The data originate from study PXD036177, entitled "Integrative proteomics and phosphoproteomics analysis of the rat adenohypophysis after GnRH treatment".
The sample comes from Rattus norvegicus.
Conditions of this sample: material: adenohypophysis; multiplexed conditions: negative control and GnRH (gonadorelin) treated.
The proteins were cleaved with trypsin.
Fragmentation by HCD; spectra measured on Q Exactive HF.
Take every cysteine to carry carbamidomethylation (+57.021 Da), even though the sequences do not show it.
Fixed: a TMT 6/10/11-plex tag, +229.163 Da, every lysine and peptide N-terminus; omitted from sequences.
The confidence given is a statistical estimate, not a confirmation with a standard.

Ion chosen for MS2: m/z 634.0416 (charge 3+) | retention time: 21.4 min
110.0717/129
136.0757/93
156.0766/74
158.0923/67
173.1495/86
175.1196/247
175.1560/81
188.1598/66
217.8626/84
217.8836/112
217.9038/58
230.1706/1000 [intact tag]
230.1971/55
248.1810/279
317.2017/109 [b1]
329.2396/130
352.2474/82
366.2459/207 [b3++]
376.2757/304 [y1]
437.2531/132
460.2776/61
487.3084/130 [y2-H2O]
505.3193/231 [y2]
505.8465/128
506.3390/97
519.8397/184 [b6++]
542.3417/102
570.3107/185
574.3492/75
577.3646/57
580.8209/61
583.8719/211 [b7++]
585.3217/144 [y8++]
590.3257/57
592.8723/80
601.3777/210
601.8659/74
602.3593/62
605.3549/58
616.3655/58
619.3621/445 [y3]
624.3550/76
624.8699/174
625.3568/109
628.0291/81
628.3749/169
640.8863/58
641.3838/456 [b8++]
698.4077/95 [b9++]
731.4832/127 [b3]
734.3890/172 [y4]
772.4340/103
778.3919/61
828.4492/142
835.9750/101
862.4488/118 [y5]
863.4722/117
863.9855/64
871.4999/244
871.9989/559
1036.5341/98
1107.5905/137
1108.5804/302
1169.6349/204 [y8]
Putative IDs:
- SGKPPLQN(deam)NEK, 0.98
Modifications: deamidation on N8
Formula: C75[13C]12H145N18[15N]3O25
Monoisotopic mass: 1899.1034 Da
Precursor error: -0.2 ppm
Intensity explained: 42%
Backbone bonds with an ion: 7 of 10
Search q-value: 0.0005
Source protein: ATP-binding cassette sub-family D member 3 (Abcd3, P16970)
Precursor neutral mass: 1899.103 Da
Order not shown by the fragments: G2-K3, P4-L6